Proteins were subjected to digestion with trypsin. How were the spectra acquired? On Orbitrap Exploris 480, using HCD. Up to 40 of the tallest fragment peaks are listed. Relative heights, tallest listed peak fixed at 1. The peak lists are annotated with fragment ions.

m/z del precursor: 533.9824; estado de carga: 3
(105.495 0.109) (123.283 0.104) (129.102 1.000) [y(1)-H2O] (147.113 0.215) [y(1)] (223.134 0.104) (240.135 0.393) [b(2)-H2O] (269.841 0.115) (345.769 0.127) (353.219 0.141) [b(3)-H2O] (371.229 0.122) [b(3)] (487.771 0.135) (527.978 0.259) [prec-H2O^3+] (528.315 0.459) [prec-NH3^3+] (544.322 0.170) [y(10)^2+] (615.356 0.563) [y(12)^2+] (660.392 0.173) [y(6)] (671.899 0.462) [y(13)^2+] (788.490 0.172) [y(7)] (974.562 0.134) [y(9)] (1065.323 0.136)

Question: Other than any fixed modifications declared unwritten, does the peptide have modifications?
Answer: No reportable modification.

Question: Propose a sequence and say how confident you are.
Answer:
1. EKIAALGEKIEATVK (prob. 99%)

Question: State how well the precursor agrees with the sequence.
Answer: Theory gives m/z 533.9821; the error is then +0.7 ppm.

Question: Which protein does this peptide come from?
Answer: Carbon monoxide dehydrogenase (CPZ25_018710, A0A4P9CC58), residues 243 to 257.